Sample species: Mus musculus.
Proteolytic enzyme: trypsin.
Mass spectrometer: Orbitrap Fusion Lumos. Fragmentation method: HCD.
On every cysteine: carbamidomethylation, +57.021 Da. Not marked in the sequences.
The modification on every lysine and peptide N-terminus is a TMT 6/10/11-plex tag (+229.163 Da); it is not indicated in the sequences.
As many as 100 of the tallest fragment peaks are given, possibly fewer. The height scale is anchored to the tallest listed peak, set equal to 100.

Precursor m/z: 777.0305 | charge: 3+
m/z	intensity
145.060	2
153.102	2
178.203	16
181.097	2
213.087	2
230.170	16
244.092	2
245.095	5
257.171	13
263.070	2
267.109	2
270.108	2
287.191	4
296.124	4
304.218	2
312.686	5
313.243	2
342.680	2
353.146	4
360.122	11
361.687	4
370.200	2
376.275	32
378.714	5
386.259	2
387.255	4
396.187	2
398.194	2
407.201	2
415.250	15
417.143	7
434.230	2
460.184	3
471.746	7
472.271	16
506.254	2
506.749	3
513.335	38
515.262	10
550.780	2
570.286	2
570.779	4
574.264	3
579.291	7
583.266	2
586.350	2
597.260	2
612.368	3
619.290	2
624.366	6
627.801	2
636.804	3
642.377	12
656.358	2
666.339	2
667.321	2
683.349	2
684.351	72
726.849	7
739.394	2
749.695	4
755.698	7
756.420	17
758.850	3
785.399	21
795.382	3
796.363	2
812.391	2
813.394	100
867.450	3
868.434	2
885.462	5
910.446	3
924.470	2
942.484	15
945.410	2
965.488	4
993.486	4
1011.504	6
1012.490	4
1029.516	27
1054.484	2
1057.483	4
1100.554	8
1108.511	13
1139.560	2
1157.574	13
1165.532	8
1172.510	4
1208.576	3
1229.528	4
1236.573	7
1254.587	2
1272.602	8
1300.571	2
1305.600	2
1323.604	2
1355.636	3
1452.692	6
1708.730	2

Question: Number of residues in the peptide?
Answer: Peptide length = 18 residues.

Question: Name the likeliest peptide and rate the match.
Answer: GQGPDEPM[+15.9949]DGASGENEHK - 99%

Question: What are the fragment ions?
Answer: {"145.060": "int(SG)", "213.087": "int(PD)", "230.170": "cleaved tag", "244.092": "int(EN)", "245.095": "int(PM[+15.9949])", "257.171": "y2^2", "263.070": "int(M[+15.9949]D)", "267.109": "int(EH)", "270.108": "int(GPD)", "287.191": "b1", "312.686": "y3-H2O^2", "360.122": "int(PM[+15.9949]D)", "370.200": "y4-NH3^2", "376.275": "y1", "378.714": "y4^2", "387.255": "a2", "415.250": "b2", "417.143": "int(PM[+15.9949]DG)", "434.230": "y5-H2O^2", "471.746": "y6^2", "472.271": "b3", "506.254": "y7-H2O^2", "506.749": "y7-NH3^2", "513.335": "y2", "515.262": "y7^2", "550.780": "y8^2", "570.286": "y9-H2O^2", "570.779": "y9-NH3^2", "579.291": "y9^2", "624.366": "y3-H2O", "627.801": "y10-H2O^2", "636.804": "y10^2", "642.377": "y3", "656.358": "a5", "666.339": "b5-H2O", "667.321": "b5-NH3", "684.351": "b5", "726.849": "y12-CH4SO^2", "739.394": "y4-NH3", "755.698": "prec-CH4SO^3", "756.420": "y4", "758.850": "y12^2", "785.399": "a6", "795.382": "b6-H2O", "796.363": "b6-NH3", "813.394": "b6", "867.450": "y5-H2O", "868.434": "y5-NH3", "885.462": "y5", "910.446": "b7", "924.470": "y6-H2O", "942.484": "y6", "993.486": "b8-CH4SO", "1011.504": "y7-H2O", "1012.490": "y7-NH3", "1029.516": "y7", "1057.483": "b8", "1100.554": "y8", "1108.511": "b9-CH4SO", "1139.560": "y9-H2O", "1157.574": "y9", "1165.532": "b10-CH4SO", "1172.510": "b9", "1229.528": "b10", "1236.573": "b11-CH4SO", "1254.587": "y10-H2O", "1272.602": "y10", "1300.571": "b11", "1323.604": "b12-CH4SO", "1355.636": "y11-CH4SO", "1452.692": "y12-CH4SO"}

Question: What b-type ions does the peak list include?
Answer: b1, b2, b3, b5, b6, b7, b8, b9, b10 and b11.

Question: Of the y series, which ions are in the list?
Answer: y1, y2, y3, y4, y5, y6, y7, y8, y9, y10 and y12.

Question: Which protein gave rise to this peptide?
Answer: Inositol 1,4,5-trisphosphate-gated calcium channel ITPR1 (Itpr1, P11881), residues 1136 to 1153.

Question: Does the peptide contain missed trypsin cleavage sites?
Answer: None were missed.